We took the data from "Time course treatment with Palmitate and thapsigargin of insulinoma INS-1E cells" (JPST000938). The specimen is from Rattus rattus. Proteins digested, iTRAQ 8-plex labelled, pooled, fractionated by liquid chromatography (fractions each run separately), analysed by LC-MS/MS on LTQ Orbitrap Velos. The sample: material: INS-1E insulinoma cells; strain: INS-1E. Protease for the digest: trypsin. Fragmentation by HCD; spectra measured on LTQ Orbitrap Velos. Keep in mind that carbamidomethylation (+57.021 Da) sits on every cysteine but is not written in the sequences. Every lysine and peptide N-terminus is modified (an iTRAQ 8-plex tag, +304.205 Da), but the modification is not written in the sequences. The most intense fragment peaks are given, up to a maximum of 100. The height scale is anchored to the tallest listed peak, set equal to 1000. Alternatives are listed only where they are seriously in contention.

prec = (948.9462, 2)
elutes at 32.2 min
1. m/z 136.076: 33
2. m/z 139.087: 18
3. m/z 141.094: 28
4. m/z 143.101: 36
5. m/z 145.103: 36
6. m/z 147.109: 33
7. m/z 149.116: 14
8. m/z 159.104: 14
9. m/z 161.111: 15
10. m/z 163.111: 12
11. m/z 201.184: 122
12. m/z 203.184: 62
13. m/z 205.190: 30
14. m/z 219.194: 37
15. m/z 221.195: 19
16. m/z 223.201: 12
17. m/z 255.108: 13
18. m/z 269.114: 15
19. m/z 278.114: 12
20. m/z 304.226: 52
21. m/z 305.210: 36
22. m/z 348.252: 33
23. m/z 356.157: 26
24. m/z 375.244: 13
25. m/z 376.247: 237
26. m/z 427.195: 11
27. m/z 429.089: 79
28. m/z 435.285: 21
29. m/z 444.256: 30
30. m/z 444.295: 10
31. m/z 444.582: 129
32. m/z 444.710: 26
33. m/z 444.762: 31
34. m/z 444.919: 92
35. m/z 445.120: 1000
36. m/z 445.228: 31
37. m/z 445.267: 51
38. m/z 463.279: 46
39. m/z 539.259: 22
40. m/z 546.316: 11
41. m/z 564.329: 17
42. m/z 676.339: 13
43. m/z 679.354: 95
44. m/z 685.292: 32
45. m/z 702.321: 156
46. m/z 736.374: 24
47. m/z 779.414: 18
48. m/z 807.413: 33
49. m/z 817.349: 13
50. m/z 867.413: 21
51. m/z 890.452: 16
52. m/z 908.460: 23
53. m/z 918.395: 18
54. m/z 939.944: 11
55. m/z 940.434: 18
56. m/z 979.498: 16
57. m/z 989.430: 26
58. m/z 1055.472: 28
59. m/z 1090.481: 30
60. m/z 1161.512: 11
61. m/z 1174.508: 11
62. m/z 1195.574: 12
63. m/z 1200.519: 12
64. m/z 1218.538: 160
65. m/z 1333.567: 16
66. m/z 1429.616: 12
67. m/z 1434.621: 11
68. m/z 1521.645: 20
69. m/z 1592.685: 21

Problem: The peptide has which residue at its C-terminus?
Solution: Tyrosine (Y)

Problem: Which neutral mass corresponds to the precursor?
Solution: Multiplying (m/z − 1.00728) by 2 gives a neutral mass of 1895.878 Da.

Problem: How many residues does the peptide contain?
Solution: Its length is 15 residues.

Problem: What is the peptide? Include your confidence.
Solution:
1) ASTDGATATDRYNSY (prob. 0.99)

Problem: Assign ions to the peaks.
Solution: {"immonium Y": 136.076, "y2": 269.114, "intact tag": 305.210, "a1": 348.252, "b1": 376.247, "a2": 435.285, "b2-18": 445.267, "b2": 463.279, "b3-18": 546.316, "b3": 564.329, "b11^2": 676.339, "b4": 679.354, "y5-17": 685.292, "y5": 702.321, "b5": 736.374, "a6": 779.414, "b6": 807.413, "y6": 817.349, "b7-18": 890.452, "b7": 908.460, "y7": 918.395, "p-18^2": 939.944, "p-17^2": 940.434, "b8": 979.498, "y8": 989.430, "y9": 1090.481, "y10": 1161.512, "b10": 1195.574, "y11-18": 1200.519, "y11": 1218.538, "y12": 1333.567, "y13": 1434.621, "y14": 1521.645}

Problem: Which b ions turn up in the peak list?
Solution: b1, b2, b3, b4, b5, b6, b7, b8, b10 and b11.

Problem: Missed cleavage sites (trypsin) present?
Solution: 1 found, after R11.

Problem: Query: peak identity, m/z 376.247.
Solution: That peak, m/z 376.247, is b1: the first residue (A), charge 1+.

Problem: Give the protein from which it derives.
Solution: Zinc finger CCCH-type containing 4 (Zc3h4, A0A8I6G746, Rattus norvegicus), residues 1206 to 1220; the same sequence is also encoded elsewhere (other genes: 1).